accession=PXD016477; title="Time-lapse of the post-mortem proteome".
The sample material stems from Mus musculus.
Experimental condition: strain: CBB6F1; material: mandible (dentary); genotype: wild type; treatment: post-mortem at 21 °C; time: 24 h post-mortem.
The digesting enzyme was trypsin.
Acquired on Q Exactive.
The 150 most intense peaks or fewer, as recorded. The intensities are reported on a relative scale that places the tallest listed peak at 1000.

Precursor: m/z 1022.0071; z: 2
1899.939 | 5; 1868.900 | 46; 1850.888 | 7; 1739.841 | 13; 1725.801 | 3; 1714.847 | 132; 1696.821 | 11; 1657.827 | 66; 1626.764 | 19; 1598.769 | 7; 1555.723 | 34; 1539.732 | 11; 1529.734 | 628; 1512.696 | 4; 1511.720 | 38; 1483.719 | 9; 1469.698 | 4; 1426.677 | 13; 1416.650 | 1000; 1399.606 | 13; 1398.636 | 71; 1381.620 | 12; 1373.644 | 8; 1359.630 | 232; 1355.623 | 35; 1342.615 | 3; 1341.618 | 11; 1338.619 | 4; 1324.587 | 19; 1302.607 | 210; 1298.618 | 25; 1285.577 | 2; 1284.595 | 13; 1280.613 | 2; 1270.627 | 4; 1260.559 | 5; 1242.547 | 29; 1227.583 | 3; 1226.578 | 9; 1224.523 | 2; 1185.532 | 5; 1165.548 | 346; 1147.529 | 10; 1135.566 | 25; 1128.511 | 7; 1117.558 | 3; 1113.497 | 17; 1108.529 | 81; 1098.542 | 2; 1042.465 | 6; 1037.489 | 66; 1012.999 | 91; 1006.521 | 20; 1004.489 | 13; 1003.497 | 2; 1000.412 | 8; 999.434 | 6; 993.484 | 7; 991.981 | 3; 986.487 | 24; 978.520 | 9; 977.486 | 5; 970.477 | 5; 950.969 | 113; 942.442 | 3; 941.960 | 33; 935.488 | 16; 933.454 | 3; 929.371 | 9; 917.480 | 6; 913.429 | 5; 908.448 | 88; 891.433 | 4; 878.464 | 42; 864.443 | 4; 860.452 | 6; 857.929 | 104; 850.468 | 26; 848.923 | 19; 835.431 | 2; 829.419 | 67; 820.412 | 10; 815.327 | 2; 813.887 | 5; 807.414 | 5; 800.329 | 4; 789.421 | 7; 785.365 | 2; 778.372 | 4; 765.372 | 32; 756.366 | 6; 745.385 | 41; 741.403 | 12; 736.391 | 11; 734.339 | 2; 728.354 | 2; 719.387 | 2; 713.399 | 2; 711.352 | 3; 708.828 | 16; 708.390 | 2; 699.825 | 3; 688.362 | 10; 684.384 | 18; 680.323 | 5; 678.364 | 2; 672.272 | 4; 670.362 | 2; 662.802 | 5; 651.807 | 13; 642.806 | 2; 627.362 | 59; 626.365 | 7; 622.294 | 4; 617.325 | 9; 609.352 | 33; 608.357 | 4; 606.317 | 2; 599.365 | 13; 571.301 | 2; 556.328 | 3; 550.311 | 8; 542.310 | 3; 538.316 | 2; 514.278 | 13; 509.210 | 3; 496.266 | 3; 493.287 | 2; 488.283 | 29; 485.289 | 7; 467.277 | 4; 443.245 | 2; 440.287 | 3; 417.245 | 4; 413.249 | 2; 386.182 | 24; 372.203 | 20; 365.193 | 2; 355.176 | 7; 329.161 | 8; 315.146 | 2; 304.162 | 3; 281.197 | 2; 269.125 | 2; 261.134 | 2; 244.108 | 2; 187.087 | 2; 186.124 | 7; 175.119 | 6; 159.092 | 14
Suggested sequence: AAWGKIGGHGAEYGAEALER (prob. 0.99)
Chemical formula: C90H135N27O28 | Calculated mass: 2041.9970 Da | Error: +1.3 ppm | Explained intensity: 91% | Backbone bonds with an ion: 19 of 19 | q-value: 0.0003
Assigned peaks: 175.119 = y1; 304.162 = y2; 417.245 = y3; 488.283 = y4; 617.325 = y5; 688.362 = y6; 745.385 = y7; 908.448 = y8; 1037.489 = y9; 1108.529 = y10; 1165.548 = y11; 1302.607 = y12; 651.807 = y12++; 1359.630 = y13; 680.323 = y13++; 1416.650 = y14; 708.828 = y14++; 1529.734 = y15; 765.372 = y15++; 1657.827 = y16; 829.419 = y16++; 1714.847 = y17; 857.929 = y17++; 950.969 = y18++; 986.487 = y19++; 329.161 = b3; 386.182 = b4; 514.278 = b5; 627.362 = b6; 684.384 = b7; 741.403 = b8; 878.464 = b9; 935.488 = b10; 1006.521 = b11; 1135.566 = b12; 1298.618 = b13; 1426.677 = b15; 1555.723 = b16; 778.372 = b16++; 1626.764 = b17; 813.887 = b17++; 1739.841 = b18; 1868.900 = b19; 728.354 = y7-NH3; 1147.529 = y11-H2O; 1284.595 = y12-H2O; 1285.577 = y12-NH3; 642.806 = y12-H2O++; 1341.618 = y13-H2O; 1398.636 = y14-H2O; 699.825 = y14-H2O++; 1511.720 = y15-H2O; 1512.696 = y15-NH3; 756.366 = y15-H2O++; 820.412 = y16-H2O++; 848.923 = y17-H2O++; 941.960 = y18-H2O++; 977.486 = y19-H2O++; 496.266 = b5-H2O; 609.352 = b6-H2O; 860.452 = b9-H2O; 917.480 = b10-H2O; 1117.558 = b12-H2O; 1280.613 = b13-H2O; 1338.619 = b14-NH3; 1850.888 = b19-H2O; 599.365 = a6; 850.468 = a9; 978.520 = a11; 1270.627 = a13; 1598.769 = a17; 1012.999 = precursor-H2O++; 186.124 = GK internal; 244.108 = WG internal; 315.146 = AWG internal; 365.193 = IGGH internal; 372.203 = WGK internal; 485.289 = WGKI internal; 159.092 = Imm-W; 1342.615 = y13-H2O M+1